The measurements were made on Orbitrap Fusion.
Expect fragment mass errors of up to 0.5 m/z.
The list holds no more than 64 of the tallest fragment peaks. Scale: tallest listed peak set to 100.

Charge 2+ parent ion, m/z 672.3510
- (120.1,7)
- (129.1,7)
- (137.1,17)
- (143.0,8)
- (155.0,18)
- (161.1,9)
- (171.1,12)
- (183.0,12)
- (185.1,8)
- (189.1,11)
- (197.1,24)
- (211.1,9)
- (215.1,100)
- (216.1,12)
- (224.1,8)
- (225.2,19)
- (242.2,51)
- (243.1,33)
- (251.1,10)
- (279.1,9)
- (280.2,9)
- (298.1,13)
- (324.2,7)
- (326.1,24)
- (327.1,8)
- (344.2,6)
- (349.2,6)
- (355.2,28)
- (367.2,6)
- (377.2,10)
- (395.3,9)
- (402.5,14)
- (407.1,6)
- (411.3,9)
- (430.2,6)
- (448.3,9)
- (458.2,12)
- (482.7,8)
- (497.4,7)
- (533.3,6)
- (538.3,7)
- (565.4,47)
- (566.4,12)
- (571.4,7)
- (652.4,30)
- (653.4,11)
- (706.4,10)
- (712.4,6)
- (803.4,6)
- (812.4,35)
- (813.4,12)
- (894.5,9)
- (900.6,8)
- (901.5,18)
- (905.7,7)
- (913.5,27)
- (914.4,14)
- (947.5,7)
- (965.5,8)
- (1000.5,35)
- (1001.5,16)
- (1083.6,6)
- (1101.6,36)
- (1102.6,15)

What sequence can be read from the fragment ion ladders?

The neutral mass of the precursor (m/z 672.3510, 2+) is 1342.687 Da.

y series, read from the C-terminus, beginning at water plus a proton (19.018):
y(n) 155.0: +136.0 = a gap, left open
y(n) 242.2: +87.2 = S
y(n) 355.2: +113.0 = L/I
y(n) 565.4: +210.2 = a gap consistent with L/I + P
y(n) 652.4: +87.0 = S
y(n) 812.4: +160.0 = C(+57.02)
y(n) 913.5: +101.1 = T
y(n) 1000.5: +87.0 = S
y(n) 1101.6: +101.1 = T
Last y ion to MH+: 242.1 = a gap consistent with E + L/I, or K/Q + N

These singly charged ions give only part of the sequence: (242.1 Da)TSTC[Carbamidomethyl]S(210.2 Da)LS(136.0 Da). L = Leu or Ile.

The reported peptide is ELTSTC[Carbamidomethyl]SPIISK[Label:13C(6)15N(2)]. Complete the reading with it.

- EL: calculated 242.127, observed 242.1
- PI: calculated 210.137, observed 210.2
- K[Label:13C(6)15N(2)]: calculated 136.109, observed 136.0
Calculated mass 1342.689 Da; observed 1342.687 Da.

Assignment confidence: 0.99
Matched peaks: y1-H2O 137.1; y1 155.0; a2 215.1; y2-H2O 224.1; y2-NH3 or b2-H2O 225.2; y2 242.2; b3-H2O 326.1; b3 344.2; y3 355.2; y5 565.4; y5+i 566.4; y6 652.4; y6+i 653.4; y7 812.4; y7+i 813.4; y8 913.5; y8+i 914.4; y9 1000.5; y9+i 1001.5; y10-H2O 1083.6; y10 1101.6